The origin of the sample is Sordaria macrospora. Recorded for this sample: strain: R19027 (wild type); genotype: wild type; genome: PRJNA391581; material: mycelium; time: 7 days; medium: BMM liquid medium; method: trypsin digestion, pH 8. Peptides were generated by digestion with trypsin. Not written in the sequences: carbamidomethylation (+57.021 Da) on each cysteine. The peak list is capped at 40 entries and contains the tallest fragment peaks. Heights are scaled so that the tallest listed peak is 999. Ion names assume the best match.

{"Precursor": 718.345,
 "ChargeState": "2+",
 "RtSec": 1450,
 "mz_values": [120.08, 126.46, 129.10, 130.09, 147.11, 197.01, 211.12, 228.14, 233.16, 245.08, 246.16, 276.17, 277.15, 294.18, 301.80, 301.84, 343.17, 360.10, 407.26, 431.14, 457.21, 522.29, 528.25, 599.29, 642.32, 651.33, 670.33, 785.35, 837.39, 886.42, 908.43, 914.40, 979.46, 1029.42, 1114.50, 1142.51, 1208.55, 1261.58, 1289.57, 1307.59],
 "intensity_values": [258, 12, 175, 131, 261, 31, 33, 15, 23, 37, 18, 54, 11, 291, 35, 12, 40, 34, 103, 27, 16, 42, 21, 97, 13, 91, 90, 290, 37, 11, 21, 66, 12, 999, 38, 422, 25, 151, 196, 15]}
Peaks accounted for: 1029.42: b10, 1142.51: b11, 294.18: y2, 785.35: b8, 147.11: y1, 120.08: imm(F), 1289.57: b12, 129.10: y1-18, 1261.58: a12, 130.09: y1-17, 407.26: y3, 599.29: b6, 651.33: y5, 670.33: b7, 914.40: b9, 276.17: y2-18, 522.29: y4, 343.17: b3, 245.08: int(DE), 837.39: y7, 360.10: int(DED), 211.12: b2-17, 431.14: int(ADED), 1208.55: y11, 528.25: b5, 908.43: y8, 457.21: b4, 228.14: b2, 979.46: y9, 277.15: y2-17
First choice: ARDNAAADEDLFK
P(correct): 0.99
Alternatives: -
Matched intensity: 95%
Order not shown by the fragments: A1-R2